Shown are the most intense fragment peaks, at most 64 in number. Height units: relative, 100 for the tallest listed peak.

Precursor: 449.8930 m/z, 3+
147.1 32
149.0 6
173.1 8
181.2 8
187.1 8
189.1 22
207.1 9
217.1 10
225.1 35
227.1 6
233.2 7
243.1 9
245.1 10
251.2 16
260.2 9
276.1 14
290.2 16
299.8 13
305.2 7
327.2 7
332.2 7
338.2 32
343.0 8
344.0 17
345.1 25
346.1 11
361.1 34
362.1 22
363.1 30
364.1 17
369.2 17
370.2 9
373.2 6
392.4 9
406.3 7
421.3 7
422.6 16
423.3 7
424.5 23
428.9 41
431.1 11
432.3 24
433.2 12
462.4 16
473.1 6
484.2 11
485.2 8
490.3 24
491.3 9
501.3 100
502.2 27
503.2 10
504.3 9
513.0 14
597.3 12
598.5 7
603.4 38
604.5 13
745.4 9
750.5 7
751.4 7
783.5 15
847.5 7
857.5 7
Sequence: HSLM[Dioxidation]PM[Oxidation]LETLK
Probability: 90%
Alternative assignments: n/a
Monoisotopic mass: 1346.6574 Da; Error: -0.2 ppm; Matched intensity: 45%; Cleavages seen: 9 of 10; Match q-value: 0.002; Order not fixed by the main ion series: H1-S2
Peak annotations: 147.1 -> y1 | 181.2 -> y3 2+ | 207.1 -> b2-H2O | 225.1 -> b2 | 251.2 -> b4 2+ | 260.2 -> y2 | 299.8 -> b5 2+ | 338.2 -> b3 | 361.1 -> y3 | 373.2 -> b6 2+ | 424.5 -> y7 2+ | 490.3 -> y4 | 491.3 -> y4 isotope | 501.3 -> b4 | 502.2 -> b4 isotope | 603.4 -> y5 | 604.5 -> y5 isotope | 745.4 -> b6 | 750.5 -> y6 | 847.5 -> y7

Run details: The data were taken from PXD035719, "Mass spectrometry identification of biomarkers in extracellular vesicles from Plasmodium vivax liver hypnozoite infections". Recorded for this sample: material: plasma extracellular vesicles. The sample was digested using trypsin. Mass spectrometer: Orbitrap Fusion Lumos. Fragmentation method: HCD. Low-resolution MS/MS; allow 0.5 m/z on fragment masses.